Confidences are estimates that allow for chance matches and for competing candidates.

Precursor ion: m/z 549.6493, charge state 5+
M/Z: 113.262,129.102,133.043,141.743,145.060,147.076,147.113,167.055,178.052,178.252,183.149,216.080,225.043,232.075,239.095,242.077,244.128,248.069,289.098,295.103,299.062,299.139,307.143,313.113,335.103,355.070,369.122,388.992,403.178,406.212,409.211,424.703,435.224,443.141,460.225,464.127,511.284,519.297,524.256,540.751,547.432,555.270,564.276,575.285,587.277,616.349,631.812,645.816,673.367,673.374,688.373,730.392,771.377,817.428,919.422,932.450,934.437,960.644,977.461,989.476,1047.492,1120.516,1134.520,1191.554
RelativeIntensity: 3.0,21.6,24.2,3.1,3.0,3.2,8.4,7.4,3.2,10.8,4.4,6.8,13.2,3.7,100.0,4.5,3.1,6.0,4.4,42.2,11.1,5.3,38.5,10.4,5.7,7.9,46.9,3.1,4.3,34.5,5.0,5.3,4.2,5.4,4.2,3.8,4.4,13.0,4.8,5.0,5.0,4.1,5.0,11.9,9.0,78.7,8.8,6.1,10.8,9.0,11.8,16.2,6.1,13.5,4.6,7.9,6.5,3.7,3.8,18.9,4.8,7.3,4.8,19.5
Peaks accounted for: 147.113 -> y(1) +K; 307.143 -> y(2) +C(+57.02); 406.212 -> y(3) +V; 519.297 -> y(4) +L; 616.349 -> y(5) +P; 673.367 -> y(6) +G; 730.392 -> y(7) +G; 817.428 -> y(8) +S; 409.211 -> y(8)++; 932.450 -> y(9) +D; 989.476 -> y(10) +G; 1120.516 -> y(11) +M; 575.285 -> b(5); 688.373 -> b(6) +I; 424.703 -> b(7)++ +C(+57.02); 919.422 -> b(8) +A; 460.225 -> b(8)++; 1047.492 -> b(10) +GA; 524.256 -> b(10)++; 1134.520 -> b(11) +S; 1191.554 -> b(12) +G; 645.816 -> b(13)++ +V; 129.102 -> y(1)-H2O; 511.284 -> b(5)-CH4SO; 587.277 -> b(12)-H2O++; 145.060 -> internal SG; 232.075 -> internal C(+57.02)A; 244.128 -> internal KD; 248.069 -> internal SC(+57.02); 289.098 -> internal C(+57.02)AG; 335.103 -> internal SSC(+57.02); 464.127 -> internal C(+57.02)MGD; 133.043 -> C(cam) immonium
Matches: {"IKDAM(+15.99)IC(+57.02)AGASGVSSC(+57.02)MGDSGGPLVC(+57.02)K": 0.99}
Elemental formula: C109H186N32O40S5
Mass error: -0.2 ppm
Intensity explained: 54%
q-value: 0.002

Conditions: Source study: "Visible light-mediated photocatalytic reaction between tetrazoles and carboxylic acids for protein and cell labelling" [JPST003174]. Proteolytic enzyme: trypsin. Fragmentation = HCD.